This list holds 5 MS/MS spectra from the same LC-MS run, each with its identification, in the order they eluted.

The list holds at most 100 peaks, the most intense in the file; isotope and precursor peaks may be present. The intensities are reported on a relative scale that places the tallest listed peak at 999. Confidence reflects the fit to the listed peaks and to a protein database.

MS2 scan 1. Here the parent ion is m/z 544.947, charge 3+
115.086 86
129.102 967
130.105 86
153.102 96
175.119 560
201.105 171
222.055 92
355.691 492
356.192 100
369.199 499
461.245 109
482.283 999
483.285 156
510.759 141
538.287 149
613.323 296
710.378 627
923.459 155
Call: AKELHETNPMLGHR (confidence 0.90)
Peak labels:
m/z 175.12: y1+
m/z 369.20: y3+
m/z 482.28: y4+
m/z 613.32: y5+
m/z 710.38: y6+
m/z 355.69: y6++
m/z 923.46: b8+
m/z 510.76: b9++
m/z 356.19: y6++ isotope
m/z 483.29: y4+ isotope

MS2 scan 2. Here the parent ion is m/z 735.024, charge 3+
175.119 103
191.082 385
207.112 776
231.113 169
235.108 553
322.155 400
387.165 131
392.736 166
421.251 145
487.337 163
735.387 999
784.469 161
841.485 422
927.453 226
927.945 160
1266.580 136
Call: YWSPEHQEAYAGPAEALKR (confidence 0.90)
Peak labels:
m/z 175.12: y1+
m/z 487.34: y4+
m/z 784.47: y7+
m/z 392.74: y7++
m/z 841.49: y8+
m/z 421.25: y8++
m/z 927.45: y17++
m/z 322.16: a2+
m/z 207.11: AY-CO internal
m/z 235.11: AY internal

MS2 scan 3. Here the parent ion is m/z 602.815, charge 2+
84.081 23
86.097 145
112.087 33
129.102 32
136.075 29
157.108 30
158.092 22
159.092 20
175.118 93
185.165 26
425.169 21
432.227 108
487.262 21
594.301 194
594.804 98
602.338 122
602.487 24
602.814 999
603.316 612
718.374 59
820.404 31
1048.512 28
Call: RVEFWPASGR (confidence 0.90)
Peak labels:
m/z 175.12: y1+
m/z 487.26: y5+
m/z 820.40: y7+
m/z 1048.51: y9+
m/z 718.37: b5+
m/z 157.11: y1-H2O+
m/z 158.09: y1-NH3+
m/z 594.30: precursor-NH3++
m/z 602.81: precursor++
m/z 112.09: imm(R-NH3)
m/z 159.09: imm(W)
m/z 594.80: precursor-NH3++ isotope
m/z 603.32: precursor++ isotope

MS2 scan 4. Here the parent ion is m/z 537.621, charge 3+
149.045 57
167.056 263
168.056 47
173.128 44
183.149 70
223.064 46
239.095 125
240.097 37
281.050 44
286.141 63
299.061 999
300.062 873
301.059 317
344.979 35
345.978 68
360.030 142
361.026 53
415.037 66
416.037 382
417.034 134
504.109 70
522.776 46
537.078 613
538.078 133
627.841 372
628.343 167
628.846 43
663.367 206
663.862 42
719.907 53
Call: GDIAPINIEDELRR (confidence 0.90)
Peak labels:
m/z 522.78: y8++
m/z 627.84: y10++
m/z 663.37: y11++
m/z 719.91: y12++
m/z 286.14: b3+
m/z 628.34: y10++ isotope
m/z 628.85: y10++ 2nd isotope

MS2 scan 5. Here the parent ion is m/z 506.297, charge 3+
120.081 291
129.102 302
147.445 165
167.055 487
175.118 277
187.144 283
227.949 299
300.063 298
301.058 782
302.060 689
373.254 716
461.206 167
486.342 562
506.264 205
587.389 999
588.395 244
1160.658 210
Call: VEKPFSEITIVVR (confidence 0.90)
Peak labels:
m/z 175.12: y1+
m/z 373.25: y3+
m/z 486.34: y4+
m/z 587.39: y5+
m/z 1160.66: y10+
m/z 120.08: imm(F)
m/z 588.40: y5+ isotope

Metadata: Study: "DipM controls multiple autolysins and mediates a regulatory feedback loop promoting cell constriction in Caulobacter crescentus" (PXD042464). The specimen is from Caulobacter vibrioides. The study maps protein interaction partners of the cell-division regulator DipM and its autolysin targets in Caulobacter crescentus by crosslinking co-immunoprecipitation and mass spectrometry. These runs belong to the SdpA-FLAG bait experiment, in which the FLAG-tagged lytic transglycosylase SdpA is compared with an untagged SdpA control strain. Formaldehyde-crosslinked cells grown in M2G with xylose were lysed (French press, Triton X-100), anti-FLAG magnetic bead pull-down, on-bead trypsin digestion, C18 cleanup, LC-MS/MS on Q Exactive Plus. Conditions of this sample: strain: NA1000 derivative; material: cells; extract: anti-FLAG co-immunoprecipitation after formaldehyde crosslinking. The digesting enzyme was trypsin. Spectra were recorded on Q Exactive Plus using HCD fragmentation.